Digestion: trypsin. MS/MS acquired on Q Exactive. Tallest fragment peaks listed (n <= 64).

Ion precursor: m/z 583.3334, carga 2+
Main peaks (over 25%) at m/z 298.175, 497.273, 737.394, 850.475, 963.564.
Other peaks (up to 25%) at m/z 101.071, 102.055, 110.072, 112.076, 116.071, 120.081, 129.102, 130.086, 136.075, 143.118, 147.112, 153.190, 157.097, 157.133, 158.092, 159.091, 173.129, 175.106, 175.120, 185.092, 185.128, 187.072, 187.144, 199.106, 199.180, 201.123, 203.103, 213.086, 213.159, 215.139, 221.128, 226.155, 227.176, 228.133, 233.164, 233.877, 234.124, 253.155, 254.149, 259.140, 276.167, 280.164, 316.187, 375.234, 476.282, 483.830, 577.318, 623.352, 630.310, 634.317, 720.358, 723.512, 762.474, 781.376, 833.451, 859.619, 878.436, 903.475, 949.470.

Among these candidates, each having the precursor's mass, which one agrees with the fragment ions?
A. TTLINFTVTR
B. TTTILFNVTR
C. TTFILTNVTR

Answer: A (TTLINFTVTR). b and y ions that find a matching peak: 10 for A, 5 for B and 5 for C.

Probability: 0.99
Ion assignments:
175.12 y1 +R
276.17 y2 +T
375.23 y3 +V
476.28 y4 +T
623.35 y5 +F
737.39 y6 +N
850.48 y7 +I
963.56 y8 +L
203.10 b2 +TT
316.19 b3 +L
158.09 y1-NH3
259.14 y2-NH3
833.45 y7-NH3
185.09 b2-H2O
298.18 b3-H2O
175.11 a2
173.13 int. TV-CO
187.14 int. TL-CO
199.18 int. LI-CO
201.12 int. TV
215.14 int. TL
227.18 int. LI
228.13 int. IN
120.08 immonium F